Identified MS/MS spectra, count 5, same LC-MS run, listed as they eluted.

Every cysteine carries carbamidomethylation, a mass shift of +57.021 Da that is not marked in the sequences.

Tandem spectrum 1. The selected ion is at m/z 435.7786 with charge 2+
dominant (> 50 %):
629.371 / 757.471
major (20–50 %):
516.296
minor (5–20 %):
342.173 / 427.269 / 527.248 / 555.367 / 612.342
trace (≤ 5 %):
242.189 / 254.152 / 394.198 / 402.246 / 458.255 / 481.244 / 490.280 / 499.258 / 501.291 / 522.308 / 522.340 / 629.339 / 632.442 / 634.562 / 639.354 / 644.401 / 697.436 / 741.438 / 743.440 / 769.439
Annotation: 242.189 b2; 402.246 y3; 427.269 precursor-NH3 2+; 499.258 y4-NH3; 516.296 y4; 612.342 y5-NH3; 629.371 y5; 757.471 y6
Peptide: LKINNLR
Reliability: confident
Also possible: none found
Modified residues: none
Monoisotopic mass: 869.5447 Da
Mass error: -2.3 ppm
Explained intensity: 75%

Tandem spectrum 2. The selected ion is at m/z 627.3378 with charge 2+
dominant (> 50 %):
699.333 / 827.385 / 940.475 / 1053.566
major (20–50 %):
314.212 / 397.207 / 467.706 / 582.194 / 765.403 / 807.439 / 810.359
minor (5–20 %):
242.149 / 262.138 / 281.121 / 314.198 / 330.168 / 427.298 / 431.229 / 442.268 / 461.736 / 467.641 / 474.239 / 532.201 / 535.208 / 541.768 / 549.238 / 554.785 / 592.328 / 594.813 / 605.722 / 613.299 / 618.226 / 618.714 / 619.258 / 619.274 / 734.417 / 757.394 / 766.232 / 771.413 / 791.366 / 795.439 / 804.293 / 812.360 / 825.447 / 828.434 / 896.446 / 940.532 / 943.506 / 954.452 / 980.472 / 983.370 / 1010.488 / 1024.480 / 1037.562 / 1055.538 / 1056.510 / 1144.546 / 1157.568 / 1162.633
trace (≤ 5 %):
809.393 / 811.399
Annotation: 242.149 int(LQ); 314.212 b3; 397.207 y3; 427.298 b4; 442.268 int(LLQS); 461.736 y8-H2O 2+; 699.333 y6; 809.393 y7-H2O; 810.359 y7-NH3; 827.385 y7; 940.475 y8; 1053.566 y9
Peptide: TVLLQSSQYSK
Reliability: confident
Also possible: none found
Modified residues: none
Monoisotopic mass: 1252.6663 Da
Mass error: -4.2 ppm
Explained intensity: 46%

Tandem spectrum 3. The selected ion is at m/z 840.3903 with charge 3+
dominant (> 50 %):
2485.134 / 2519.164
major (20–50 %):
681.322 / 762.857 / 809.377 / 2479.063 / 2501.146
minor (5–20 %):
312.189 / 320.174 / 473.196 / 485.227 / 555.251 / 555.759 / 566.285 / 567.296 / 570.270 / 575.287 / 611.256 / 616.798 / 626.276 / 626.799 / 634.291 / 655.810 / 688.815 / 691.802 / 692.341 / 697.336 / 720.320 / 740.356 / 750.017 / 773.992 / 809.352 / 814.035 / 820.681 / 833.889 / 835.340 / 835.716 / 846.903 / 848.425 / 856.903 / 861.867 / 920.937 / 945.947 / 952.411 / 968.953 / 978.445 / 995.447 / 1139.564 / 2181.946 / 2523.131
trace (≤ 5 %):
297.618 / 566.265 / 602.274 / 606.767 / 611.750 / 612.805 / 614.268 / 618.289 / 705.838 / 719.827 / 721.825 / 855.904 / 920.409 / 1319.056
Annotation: 555.251 y8 2+; 566.285 y4; 611.256 b5-H2O; 618.289 b11-NH3 2+; 626.799 b11 2+; 634.291 y10 2+; 681.322 y5; 697.336 b13-NH3 2+; 705.838 b13 2+; 719.827 y12 2+; 762.857 b14 2+; 809.377 y6; 846.903 b15-H2O 2+; 855.904 b15 2+; 945.947 y16 2+; 978.445 y7-NH3; 995.447 y7; 2181.946 b19; 2519.164 precursor
Peptide: QEFSHPELLGNGTNWQDEVYR
Reliability: fairly confident
Also possible: none found
Modified residues: none
Monoisotopic mass: 2518.1513 Da
Mass error: -0.9 ppm
Explained intensity: 43%

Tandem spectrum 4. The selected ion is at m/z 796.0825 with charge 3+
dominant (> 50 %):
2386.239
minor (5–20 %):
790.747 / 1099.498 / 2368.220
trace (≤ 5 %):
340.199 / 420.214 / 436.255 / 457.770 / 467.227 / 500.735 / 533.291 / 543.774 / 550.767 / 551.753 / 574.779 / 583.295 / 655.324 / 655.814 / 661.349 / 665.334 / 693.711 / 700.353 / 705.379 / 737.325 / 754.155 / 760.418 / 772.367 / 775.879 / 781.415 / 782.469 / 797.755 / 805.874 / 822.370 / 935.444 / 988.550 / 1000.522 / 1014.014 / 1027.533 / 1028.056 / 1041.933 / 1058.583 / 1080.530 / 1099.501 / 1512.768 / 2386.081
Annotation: 420.214 y4; 533.291 y5; 543.774 b9 2+; 655.814 b11-H2O 2+; 661.349 y6; 700.353 b6; 760.418 y7; 1000.522 y18 2+; 1027.533 b18 2+; 1058.583 y10; 1512.768 b13; 2386.239 precursor
Peptide: EEKEALKEEIEAINVQLSEGK
Reliability: fairly confident
Also possible: none found
Modified residues: none
Monoisotopic mass: 2385.2275 Da
Mass error: -0.8 ppm
Explained intensity: 61%

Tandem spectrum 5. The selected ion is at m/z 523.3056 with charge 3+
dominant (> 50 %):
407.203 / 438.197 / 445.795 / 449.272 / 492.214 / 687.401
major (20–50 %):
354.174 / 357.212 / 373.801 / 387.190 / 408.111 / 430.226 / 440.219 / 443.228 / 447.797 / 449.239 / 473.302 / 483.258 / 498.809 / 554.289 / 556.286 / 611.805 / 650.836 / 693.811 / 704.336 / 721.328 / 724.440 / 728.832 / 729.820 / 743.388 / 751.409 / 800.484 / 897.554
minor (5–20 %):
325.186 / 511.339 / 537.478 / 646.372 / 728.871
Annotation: 449.272 y8 2+; 473.302 y4; 483.258 b5-H2O; 498.809 y9 2+; 554.289 b6-H2O; 687.401 y6; 751.409 b8-NH3; 800.484 y7; 897.554 y8
Peptide: TVVNSAVPIDVINVK
Reliability: fairly confident
Also possible: none found
Modified residues: none
Monoisotopic mass: 1566.8981 Da
Mass error: -2.0 ppm
Explained intensity: 29%

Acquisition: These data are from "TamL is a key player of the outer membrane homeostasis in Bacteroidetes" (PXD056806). The sample was prepared from Flavobacterium johnsoniae. The study asks what the TamA-like lipoprotein TamL does in the Bacteroidota Flavobacterium johnsoniae, using an IPTG-controlled TamL depletion strain. Cells were grown with IPTG (TamL expressed) or without it (TamL depleted), and outer membrane fractions and outer membrane vesicles were compared by label-free proteomics, with lipidomics and pull-downs as further analyses. Protease used: trypsin. Analysis was carried out on timsTOF Pro.